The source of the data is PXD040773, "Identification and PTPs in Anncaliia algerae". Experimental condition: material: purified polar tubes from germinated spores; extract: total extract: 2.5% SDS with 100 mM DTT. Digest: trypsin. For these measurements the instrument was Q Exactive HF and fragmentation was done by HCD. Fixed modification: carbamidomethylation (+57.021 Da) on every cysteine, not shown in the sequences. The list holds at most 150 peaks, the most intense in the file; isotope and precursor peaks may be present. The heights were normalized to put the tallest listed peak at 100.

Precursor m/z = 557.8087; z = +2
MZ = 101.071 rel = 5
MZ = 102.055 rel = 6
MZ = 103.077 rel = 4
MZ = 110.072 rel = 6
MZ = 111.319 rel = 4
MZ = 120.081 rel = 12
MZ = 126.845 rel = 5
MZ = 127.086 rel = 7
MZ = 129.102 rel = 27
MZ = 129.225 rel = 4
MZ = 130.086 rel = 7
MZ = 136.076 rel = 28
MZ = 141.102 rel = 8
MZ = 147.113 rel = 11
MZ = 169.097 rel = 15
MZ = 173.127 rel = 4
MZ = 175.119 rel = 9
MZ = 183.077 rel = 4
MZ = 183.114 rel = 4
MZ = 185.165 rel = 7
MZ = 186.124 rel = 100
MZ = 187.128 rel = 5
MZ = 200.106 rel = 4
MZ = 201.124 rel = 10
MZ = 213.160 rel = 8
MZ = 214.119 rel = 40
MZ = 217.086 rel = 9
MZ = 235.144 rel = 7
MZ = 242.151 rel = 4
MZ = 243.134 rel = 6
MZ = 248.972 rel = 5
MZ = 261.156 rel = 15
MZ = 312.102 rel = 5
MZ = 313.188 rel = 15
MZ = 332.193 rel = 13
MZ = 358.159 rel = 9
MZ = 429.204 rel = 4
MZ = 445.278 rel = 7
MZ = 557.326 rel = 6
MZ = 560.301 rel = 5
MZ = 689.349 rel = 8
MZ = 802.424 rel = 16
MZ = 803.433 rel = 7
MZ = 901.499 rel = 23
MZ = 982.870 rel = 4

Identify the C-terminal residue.
It is lysine (K).

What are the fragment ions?
102.055 → immonium E
129.102 → y1-H2O
130.086 → y1-NH3
147.113 → y1
185.165 → VL-CO internal
186.124 → a2
187.128 → a2 13C
213.160 → VL internal
214.119 → b2
243.134 → LE internal
261.156 → y2
313.188 → b3
332.193 → y3
358.159 → LED internal
445.278 → y4
560.301 → y5
689.349 → y6
802.424 → y7
803.433 → y7 13C
901.499 → y8

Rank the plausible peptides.
* NVVLEDIANK	very high